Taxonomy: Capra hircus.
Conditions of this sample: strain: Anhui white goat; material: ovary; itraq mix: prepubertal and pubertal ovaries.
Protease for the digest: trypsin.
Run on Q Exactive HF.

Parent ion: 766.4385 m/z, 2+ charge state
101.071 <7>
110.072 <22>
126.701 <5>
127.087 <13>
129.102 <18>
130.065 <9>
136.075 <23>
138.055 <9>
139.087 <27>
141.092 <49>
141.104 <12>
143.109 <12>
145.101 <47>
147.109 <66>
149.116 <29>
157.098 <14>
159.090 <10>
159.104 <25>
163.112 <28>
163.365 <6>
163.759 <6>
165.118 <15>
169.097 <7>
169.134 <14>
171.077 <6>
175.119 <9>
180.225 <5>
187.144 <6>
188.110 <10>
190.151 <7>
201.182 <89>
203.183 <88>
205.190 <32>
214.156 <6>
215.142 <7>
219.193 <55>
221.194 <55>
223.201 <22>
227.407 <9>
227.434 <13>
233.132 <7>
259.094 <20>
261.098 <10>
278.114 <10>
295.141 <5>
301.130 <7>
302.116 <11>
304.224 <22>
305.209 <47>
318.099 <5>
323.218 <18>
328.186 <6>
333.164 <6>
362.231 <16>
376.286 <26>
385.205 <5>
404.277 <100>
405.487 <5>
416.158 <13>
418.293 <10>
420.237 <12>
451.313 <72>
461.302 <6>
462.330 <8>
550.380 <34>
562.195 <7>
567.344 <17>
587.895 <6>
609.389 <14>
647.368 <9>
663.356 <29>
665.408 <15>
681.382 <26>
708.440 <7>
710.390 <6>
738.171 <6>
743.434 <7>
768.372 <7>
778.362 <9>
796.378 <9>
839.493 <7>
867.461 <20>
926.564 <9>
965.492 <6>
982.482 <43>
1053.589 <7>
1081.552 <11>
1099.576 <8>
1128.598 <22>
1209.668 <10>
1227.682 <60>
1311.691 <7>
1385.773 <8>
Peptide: (itraq8)-VYNWDVK(itraq8) - very high
Mods: an iTRAQ 8-plex tag on the N-terminus and an iTRAQ 8-plex tag on K7
Formula: C58[13C]14H110N16[15N]2O18
Theoretical neutral mass: 1530.8656 Da
Explained intensity: 26%
Bond coverage: 6 of 6
Organism: Capra hircus
Neutral mass: 1530.862 Da
Identified fragments: 451.313 -> y1 +K(itraq8), 550.380 -> y2 +V, 665.408 -> y3 +D, 1128.598 -> y6 +YNW, 404.277 -> b1 +(itraq8)-V, 567.344 -> b2 +Y, 681.382 -> b3 +N, 867.461 -> b4 +W, 982.482 -> b5 +D, 1081.552 -> b6 +V, 376.286 -> a1, 136.075 -> immonium Y, 159.090 -> immonium W, 305.209 -> intact tag